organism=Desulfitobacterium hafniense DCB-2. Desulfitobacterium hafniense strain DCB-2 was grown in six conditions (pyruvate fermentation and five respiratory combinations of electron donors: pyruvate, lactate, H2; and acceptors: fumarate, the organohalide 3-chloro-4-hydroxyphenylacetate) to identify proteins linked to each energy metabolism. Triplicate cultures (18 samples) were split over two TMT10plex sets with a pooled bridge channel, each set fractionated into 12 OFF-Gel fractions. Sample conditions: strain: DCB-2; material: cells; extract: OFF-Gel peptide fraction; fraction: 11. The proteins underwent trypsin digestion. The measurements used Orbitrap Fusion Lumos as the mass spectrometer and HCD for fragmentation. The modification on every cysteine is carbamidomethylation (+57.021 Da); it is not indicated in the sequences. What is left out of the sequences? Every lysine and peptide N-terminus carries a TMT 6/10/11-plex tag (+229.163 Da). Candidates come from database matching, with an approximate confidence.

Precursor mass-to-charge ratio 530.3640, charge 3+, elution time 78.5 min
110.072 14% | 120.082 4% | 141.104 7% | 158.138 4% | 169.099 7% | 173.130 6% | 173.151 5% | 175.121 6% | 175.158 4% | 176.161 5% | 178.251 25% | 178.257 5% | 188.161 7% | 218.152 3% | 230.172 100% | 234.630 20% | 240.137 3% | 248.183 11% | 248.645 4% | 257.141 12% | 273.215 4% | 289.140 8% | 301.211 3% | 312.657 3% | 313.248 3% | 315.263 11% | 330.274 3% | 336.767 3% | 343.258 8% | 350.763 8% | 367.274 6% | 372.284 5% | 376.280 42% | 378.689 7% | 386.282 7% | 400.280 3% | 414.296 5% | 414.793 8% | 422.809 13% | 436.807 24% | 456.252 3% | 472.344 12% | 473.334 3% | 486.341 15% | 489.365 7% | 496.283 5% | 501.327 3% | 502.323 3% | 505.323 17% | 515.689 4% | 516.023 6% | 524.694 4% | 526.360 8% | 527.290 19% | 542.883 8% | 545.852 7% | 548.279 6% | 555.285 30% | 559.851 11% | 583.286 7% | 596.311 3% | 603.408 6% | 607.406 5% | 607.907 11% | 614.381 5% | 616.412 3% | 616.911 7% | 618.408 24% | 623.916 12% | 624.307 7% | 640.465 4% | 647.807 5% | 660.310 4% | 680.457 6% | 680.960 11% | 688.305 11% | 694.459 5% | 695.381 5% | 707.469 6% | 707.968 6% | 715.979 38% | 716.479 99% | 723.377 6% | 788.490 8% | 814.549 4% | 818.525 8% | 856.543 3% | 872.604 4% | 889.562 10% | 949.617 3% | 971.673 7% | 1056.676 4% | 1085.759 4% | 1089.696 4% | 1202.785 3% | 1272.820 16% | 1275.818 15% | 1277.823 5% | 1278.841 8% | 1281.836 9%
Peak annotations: intact tag (230.17); y1 (376.28); y3 (618.41); b4(2+) (436.81); y2 (505.32); b5(2+) (486.34); y7(2+) (623.92); a1 (315.26); y6 (889.56); y5 (818.53); b1 (343.26); b6(2+) (542.88); b2(2+) (350.76); b5 (971.67); b3(2+) (386.28); b7(2+) (607.41); b4 (872.60)
Possible peptides:
  IKATVLEK | 0.99
Chemical formula: C65[13C]12H136N13[15N]3O18; Calculated mass: 1588.0532 Da; Mass error: +10.7 ppm; Intensity explained: 31%; Bond coverage: 7 of 7; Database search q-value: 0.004; Protein match: Putative cell wall binding repeat 2-containing protein (Dhaf_4483, B8FWI6); Protein positions: 802-809; Measured neutral mass: 1588.070 Da; Stretches of unproven order: none